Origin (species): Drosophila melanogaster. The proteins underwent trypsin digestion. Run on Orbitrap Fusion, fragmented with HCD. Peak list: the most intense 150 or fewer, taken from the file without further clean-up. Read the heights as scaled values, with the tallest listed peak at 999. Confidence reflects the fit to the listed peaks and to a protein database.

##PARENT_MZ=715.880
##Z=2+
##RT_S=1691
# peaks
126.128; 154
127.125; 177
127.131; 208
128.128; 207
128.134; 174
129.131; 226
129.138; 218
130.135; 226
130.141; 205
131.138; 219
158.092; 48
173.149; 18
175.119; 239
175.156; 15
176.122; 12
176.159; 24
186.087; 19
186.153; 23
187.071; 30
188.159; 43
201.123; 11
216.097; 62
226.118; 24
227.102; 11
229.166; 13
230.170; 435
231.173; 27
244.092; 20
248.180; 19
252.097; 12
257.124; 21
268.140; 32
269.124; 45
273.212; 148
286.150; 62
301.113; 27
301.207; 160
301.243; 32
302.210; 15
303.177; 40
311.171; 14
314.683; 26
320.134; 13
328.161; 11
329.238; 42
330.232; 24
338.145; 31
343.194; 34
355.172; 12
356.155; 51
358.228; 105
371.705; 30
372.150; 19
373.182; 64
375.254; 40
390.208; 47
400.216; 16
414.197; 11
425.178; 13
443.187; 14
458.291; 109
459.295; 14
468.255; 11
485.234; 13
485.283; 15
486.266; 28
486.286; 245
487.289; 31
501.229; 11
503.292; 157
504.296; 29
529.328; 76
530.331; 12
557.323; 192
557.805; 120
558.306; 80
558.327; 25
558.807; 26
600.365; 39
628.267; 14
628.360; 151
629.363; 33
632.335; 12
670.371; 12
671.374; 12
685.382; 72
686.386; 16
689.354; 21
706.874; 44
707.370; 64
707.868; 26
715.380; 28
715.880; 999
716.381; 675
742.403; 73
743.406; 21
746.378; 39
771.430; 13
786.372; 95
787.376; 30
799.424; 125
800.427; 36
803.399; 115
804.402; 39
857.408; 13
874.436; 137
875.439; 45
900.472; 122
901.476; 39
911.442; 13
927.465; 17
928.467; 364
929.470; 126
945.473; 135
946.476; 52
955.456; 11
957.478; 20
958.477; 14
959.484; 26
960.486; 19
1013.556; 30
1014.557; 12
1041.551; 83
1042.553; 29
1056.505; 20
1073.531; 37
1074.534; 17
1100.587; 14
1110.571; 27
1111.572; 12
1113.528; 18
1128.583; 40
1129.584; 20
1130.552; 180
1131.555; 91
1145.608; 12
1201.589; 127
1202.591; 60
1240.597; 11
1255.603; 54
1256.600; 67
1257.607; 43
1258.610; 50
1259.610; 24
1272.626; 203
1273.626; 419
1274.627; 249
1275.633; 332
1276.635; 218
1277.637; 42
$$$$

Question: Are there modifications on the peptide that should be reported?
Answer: Affirmative: a TMT 6/10/11-plex tag on the N-terminus.

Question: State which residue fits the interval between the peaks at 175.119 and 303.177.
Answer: Here the gap is 128.058, a match for glutamine (Q) with its residue mass of 128.059.

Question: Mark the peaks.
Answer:
175.119 → y1
303.177 → y2
390.208 → y3
503.292 → y4
632.335 → y5
689.354 → y6
746.378 → y7
803.399 → y8
874.436 → y9
945.473 → y10
1073.531 → y11
1130.552 → y12
301.207 → b1
358.228 → b2
486.286 → b3
557.323 → b4
628.360 → b5
685.382 → b6
742.403 → b7
799.424 → b8
928.467 → b9
1041.551 → b10
1128.583 → b11
158.092 → y1-17
286.150 → y2-17
373.182 → y3-17
485.283 → y4-18
486.266 → y4-17
786.372 → y8-17
857.408 → y9-17
927.465 → y10-18
1056.505 → y11-17
1113.528 → y12-17
911.442 → b9-17
1110.571 → b11-18
273.212 → a1
330.232 → a2
458.291 → a3
529.328 → a4
600.365 → a5
771.430 → a8
900.472 → a9
1013.556 → a10
1100.587 → a11
706.874 → precursor-18^2
707.370 → precursor-17^2
715.880 → precursor^2
186.087 → internal-GQ
187.071 → internal-GE
201.123 → internal-LS
216.097 → internal-SQ
244.092 → internal-GGE
257.124 → internal-GQA
301.113 → internal-GGGE
328.161 → internal-GQAA
230.170 → whole tag
126.128 → tag reporter
127.125 → tag reporter
127.131 → tag reporter
128.128 → tag reporter
128.134 → tag reporter
129.131 → tag reporter
129.138 → tag reporter
130.135 → tag reporter
130.141 → tag reporter
131.138 → tag reporter
176.122 → y1 iso1
231.173 → whole tag iso1
302.210 → b1 iso1
459.295 → a3 iso1
487.289 → b3 iso1
504.296 → y4 iso1
530.331 → a4 iso1
558.327 → b4 iso1
629.363 → b5 iso1
686.386 → b6 iso1
707.868 → precursor-17^2 iso1
716.381 → precursor^2 iso1
743.406 → b7 iso1
787.376 → y8-17 iso1
800.427 → b8 iso1
804.402 → y8 iso1
875.439 → y9 iso1
901.476 → a9 iso1
929.470 → b9 iso1
946.476 → y10 iso1
1014.557 → a10 iso1
1042.553 → b10 iso1
1074.534 → y11 iso1
1111.572 → b11-18 iso1
1129.584 → b11 iso1
1131.555 → y12 iso1

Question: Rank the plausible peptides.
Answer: [TMT6plex]-AGQAAGGGELSQR
P(correct): 99%
Lower-ranked matches: none in contention

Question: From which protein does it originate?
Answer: Dymeclin (CG8230, Q7KNA0), residues 292 to 304.

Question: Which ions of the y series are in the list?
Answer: y1, y2, y3, y4, y5, y6, y7, y8, y9, y10, y11 and y12.

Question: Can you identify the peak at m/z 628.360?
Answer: It is b5 at m/z 628.360: the first 5 residues (AGQAA), charge 1+.